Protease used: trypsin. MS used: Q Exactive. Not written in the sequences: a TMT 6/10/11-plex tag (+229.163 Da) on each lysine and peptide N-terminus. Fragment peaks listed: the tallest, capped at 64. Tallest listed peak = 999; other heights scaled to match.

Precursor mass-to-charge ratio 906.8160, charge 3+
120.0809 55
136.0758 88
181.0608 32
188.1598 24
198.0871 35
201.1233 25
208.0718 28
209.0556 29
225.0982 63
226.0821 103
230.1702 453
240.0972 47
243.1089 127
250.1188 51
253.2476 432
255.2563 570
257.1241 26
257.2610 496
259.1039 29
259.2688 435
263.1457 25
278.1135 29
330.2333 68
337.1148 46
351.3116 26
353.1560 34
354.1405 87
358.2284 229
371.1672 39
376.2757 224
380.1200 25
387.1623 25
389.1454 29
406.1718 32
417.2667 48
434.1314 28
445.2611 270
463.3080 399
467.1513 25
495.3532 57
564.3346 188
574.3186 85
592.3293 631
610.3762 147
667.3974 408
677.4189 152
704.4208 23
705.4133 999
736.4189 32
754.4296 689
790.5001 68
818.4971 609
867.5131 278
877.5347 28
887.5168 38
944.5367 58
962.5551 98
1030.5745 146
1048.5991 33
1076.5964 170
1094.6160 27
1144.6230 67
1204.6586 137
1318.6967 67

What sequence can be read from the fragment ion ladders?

Precursor at m/z 906.8160 and 3+, hence neutral mass 2717.426 Da.

Here is the y series, read from the C-terminus and starting from water plus a proton (19.018):
y1 376.2757: +357.2579 = K(+229.16)
y2 463.3080: +87.0323 = S
y3 610.3762: +147.0682 = F
y4 667.3974: +57.0212 = G
y5 754.4296: +87.0322 = S
y6 867.5131: +113.0835 = L/I
y7 1030.5745: +163.0614 = Y
y8 1144.6230: +114.0485 = N
The gap from the last y ion to the whole peptide (MH+) is 1573.81, which corresponds to a gap that this step does not resolve

b series, N-terminal end first, starting from the mass of a proton (1.007):
b1 358.2284: +357.2211 = Q with the terminal +229.16
b2 445.2611: +87.0327 = S
b3 592.3293: +147.0682 = F
b4 705.4133: +113.0840 = L/I
b5 818.4971: +113.0838 = L/I
b7 962.5551: +144.0580 = tentatively G + S, order unknown
b8 1076.5964: +114.0413 = N
b9 1204.6586: +128.0622 = Q
b10 1318.6967: +114.0381 = N

b 1318.6967 plus y 1144.6230 differs from the neutral mass plus two protons by 256.12 = a mass that would fit Q + Q

What the steps support is QSFLL[144.0580 Da]NQN[256.12 Da]NYLSGFSK; they leave the rest open. Leu and Ile weigh the same, so both are written L.

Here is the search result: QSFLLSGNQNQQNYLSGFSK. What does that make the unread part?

- SG: calculated 144.053, observed 144.0580
- QQ: calculated 256.117, observed 256.12
Its calculated mass is 2717.418 Da, and the precursor gives 2717.426.

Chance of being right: 99%
Fragment annotation: y1 = 376.28, y2 = 463.31, y3 = 610.38, y4 = 667.40, y5 = 754.43, y6 = 867.51, y7 = 1030.57, y8 = 1144.62, b1 = 358.23, b2 = 445.26, b3 = 592.33, b4 = 705.41, b5 = 818.50, b7 = 962.56, b8 = 1076.60, b9 = 1204.66, b10 = 1318.70, y5-H2O = 736.42, b3-H2O = 574.32, b6-H2O = 887.52, b7-H2O = 944.54, a1 = 330.23, a2 = 417.27, a3 = 564.33, a4 = 677.42, a5 = 790.50, a8 = 1048.60, int. LS = 201.12, int. NQ = 243.11, int. NY-CO = 250.12, int. QQ = 257.12, int. SGN = 259.10, int. NY = 278.11, int. QNQ = 371.17, int. SGNQ = 387.16, int. QNY = 406.17, Imm-F = 120.08, Imm-Y = 136.08, tag ion = 230.17